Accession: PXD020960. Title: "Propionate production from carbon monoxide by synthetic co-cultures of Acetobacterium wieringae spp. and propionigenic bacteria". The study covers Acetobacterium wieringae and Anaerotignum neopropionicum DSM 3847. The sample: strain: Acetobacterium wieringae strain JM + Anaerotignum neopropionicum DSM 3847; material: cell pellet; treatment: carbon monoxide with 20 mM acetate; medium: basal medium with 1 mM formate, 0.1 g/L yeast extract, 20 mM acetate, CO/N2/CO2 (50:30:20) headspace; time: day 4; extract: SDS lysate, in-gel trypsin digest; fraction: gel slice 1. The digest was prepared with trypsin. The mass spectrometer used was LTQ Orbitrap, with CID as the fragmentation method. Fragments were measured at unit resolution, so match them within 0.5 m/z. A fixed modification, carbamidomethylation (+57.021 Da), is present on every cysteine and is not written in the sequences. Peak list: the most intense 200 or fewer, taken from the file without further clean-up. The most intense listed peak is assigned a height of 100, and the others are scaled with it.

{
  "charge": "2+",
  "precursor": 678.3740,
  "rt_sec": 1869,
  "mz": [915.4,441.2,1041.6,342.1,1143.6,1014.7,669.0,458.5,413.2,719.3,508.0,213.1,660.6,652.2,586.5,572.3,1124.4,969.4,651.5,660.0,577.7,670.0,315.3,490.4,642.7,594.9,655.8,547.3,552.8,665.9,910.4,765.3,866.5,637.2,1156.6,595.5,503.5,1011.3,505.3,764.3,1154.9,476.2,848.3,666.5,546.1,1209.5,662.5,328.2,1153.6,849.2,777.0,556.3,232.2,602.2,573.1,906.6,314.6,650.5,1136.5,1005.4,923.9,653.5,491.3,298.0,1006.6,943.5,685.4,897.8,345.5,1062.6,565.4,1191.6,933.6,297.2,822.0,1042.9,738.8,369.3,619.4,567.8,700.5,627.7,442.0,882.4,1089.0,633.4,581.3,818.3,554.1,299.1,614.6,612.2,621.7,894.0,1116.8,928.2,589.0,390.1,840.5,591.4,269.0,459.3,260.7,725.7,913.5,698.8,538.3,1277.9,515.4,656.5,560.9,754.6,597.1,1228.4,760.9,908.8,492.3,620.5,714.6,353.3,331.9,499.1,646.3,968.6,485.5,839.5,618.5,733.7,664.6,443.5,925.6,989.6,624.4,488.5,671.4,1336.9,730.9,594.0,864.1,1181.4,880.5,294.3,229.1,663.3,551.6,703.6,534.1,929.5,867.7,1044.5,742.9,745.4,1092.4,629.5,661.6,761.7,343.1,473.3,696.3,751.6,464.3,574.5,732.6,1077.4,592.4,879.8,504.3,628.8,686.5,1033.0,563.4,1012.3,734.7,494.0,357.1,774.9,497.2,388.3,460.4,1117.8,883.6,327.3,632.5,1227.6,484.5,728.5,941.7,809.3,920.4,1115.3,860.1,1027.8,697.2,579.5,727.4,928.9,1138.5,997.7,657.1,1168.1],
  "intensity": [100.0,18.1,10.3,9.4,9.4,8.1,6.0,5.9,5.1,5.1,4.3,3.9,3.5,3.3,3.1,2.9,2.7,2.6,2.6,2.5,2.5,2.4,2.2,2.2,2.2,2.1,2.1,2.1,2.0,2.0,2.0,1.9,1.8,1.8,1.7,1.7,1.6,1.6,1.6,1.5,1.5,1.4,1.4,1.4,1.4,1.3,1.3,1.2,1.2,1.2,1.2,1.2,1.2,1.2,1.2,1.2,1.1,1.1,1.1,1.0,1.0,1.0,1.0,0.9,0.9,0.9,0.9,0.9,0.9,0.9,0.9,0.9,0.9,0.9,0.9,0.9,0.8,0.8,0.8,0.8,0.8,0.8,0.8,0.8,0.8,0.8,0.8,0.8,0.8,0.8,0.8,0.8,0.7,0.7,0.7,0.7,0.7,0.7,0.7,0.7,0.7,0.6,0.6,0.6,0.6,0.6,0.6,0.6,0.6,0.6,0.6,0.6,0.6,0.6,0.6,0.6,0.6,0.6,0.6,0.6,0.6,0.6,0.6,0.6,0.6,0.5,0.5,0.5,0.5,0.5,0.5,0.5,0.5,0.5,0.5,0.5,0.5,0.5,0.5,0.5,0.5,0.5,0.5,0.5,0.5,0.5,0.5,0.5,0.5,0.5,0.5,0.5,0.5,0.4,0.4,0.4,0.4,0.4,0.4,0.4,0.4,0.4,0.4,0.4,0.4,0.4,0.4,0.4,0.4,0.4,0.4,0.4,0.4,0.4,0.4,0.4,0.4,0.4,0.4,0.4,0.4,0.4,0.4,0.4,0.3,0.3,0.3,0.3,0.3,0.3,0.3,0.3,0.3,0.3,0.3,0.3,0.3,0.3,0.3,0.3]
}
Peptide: IVEVPVGDAMIGR
Estimated confidence: confident
Mods: none
Elemental formula: C59H102N16O18S
Theoretical neutral mass: 1354.7279 Da
Precursor error: +4.1 ppm
Explained intensity: 49%
Cleavages seen: 6 of 12
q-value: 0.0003
Protein: ATP synthase subunit alpha (atpA_2, A0A1F2PFK5)
Protein positions: 94-106
Species: Acetobacterium wieringae
Peak assignments: 915.4 y9, 441.2 b4, 342.1 b3, 1143.6 y11, 1014.7 y10, 413.2 a4, 719.3 y7, 508.0 y10(2+), 213.1 b2, 572.3 y11(2+), 1124.4 b11, 547.3 y5, 442.0 b4 M+1